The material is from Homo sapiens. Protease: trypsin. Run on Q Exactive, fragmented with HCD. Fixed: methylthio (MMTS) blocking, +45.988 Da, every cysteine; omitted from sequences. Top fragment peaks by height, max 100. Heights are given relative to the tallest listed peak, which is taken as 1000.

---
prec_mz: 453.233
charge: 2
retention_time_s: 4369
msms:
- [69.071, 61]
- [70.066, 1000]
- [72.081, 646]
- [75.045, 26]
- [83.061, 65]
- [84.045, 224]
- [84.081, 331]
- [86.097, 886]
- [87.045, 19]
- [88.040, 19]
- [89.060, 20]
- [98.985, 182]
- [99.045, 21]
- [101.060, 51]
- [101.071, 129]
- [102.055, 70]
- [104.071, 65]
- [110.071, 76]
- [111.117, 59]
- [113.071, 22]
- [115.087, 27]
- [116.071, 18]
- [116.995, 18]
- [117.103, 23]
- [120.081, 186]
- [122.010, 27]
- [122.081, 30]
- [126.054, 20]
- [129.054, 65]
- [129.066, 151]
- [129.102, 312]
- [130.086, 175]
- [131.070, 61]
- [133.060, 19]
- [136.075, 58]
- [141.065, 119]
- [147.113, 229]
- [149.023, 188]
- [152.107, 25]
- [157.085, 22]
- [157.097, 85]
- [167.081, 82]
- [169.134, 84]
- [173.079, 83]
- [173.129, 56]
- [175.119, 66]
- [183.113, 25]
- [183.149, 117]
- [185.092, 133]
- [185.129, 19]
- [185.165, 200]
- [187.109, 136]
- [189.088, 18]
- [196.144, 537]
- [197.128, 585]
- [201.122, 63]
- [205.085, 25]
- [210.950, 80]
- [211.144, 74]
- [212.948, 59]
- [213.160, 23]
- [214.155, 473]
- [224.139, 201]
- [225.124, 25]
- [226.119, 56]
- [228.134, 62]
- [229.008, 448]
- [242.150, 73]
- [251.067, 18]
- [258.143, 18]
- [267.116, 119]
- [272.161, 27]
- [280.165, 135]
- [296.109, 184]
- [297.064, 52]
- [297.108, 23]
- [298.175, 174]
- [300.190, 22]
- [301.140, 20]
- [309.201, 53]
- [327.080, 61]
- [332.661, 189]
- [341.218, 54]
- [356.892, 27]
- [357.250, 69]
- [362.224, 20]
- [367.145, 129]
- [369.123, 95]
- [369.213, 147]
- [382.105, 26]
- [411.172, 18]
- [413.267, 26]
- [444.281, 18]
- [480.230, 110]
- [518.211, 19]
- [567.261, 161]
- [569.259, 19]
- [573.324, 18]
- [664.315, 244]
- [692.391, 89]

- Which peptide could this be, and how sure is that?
  QLPSLACK (prob. 99%)

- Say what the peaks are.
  {"70.07": "immonium P", "84.05": "immonium Q-NH3", "84.08": "immonium K-NH3", "86.10": "immonium L/I", "101.07": "a1", "129.10": "y1-H2O", "130.09": "y1-NH3", "147.11": "y1", "214.16": "a2", "224.14": "b2-H2O", "225.12": "b2-NH3", "242.15": "b2", "272.16": "internal SLA", "280.17": "internal LPS-H2O", "296.11": "y2", "298.18": "internal LPS", "332.66": "y6++", "367.15": "y3", "369.21": "internal PSLA", "480.23": "y4", "518.21": "internal PSLAC", "567.26": "y5", "664.32": "y6"}

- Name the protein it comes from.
  Lamina-associated polypeptide 2, isoform alpha (TMPO, P42166), residues 512 to 519.